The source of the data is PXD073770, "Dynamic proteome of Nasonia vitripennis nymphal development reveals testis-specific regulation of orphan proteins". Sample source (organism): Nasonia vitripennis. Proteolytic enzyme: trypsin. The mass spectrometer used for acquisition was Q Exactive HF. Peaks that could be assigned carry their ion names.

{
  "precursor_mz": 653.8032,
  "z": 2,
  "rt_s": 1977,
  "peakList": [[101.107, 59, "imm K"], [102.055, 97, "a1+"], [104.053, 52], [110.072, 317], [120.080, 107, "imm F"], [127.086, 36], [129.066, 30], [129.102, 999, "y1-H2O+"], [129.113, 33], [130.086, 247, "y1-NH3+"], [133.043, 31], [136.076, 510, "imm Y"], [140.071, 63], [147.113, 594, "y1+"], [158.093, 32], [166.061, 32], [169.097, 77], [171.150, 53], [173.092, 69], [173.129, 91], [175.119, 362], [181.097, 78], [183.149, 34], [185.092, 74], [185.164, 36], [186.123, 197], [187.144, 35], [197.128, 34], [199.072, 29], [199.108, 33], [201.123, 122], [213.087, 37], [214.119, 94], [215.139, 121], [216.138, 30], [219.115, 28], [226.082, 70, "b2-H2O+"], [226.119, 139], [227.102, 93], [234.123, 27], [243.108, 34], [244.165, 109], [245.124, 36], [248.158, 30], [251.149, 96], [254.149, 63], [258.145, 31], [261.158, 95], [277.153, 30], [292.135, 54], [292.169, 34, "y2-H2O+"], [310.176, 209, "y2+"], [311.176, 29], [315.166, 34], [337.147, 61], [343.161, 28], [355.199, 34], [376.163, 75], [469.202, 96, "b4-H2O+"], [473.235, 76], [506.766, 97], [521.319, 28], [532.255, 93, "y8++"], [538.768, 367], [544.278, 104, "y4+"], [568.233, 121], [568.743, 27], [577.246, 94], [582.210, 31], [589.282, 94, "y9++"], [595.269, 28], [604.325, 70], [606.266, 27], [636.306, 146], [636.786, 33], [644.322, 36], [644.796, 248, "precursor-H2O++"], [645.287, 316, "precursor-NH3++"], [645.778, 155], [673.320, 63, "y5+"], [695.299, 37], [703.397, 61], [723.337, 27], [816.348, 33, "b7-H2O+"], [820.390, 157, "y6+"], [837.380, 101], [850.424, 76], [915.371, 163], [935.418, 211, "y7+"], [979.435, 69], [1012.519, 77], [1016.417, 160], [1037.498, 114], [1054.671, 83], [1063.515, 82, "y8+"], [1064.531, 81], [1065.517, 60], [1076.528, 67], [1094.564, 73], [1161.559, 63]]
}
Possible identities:
1. ENKDFEAYYK | very high
Mods: none
Formula: C60H83N13O20
Theoretical neutral mass: 1305.5877 Da
Precursor mass error: +3.1 ppm
Bonds covered: 8 of 9
Order not shown by the fragments: A7-Y8